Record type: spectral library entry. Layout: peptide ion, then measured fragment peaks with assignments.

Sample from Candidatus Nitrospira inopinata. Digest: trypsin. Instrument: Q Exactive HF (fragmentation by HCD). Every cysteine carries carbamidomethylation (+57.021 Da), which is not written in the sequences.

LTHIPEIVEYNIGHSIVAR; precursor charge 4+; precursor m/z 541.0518
159.092 ... 141
175.119 ... 157 [y1]
176.020 ... 392
178.016 ... 159
180.927 ... 679
187.087 ... 197
201.124 ... 102 [internal SI]
210.026 ... 174
229.119 ... 103 [internal VE]
230.093 ... 104
265.119 ... 90
271.937 ... 999
278.114 ... 162 [internal YN]
334.188 ... 96 [b3-H2O]
341.704 ... 97 [y6^2+]
345.225 ... 88 [y3]
352.199 ... 534 [b3]
370.215 ... 113 [y7^2+]
389.146 ... 126
426.757 ... 98 [y8^2+]
437.288 ... 113 [a4]
464.961 ... 116
465.283 ... 442 [b4]
481.232 ... 93
483.779 ... 130 [y9^2+]
508.250 ... 131
545.342 ... 280 [y5]
565.311 ... 274 [y10^2+]
573.282 ... 122
610.976 ... 388
620.827 ... 183 [y11-H2O^2+]
629.832 ... 212 [y11^2+]
643.999 ... 304
679.366 ... 85 [y12^2+]
682.401 ... 191 [y6]
691.379 ... 363 [b6]
739.423 ... 735 [y7]
804.463 ... 206 [b7]
852.506 ... 149 [y8]
966.550 ... 124 [y9]
Reliability: almost certain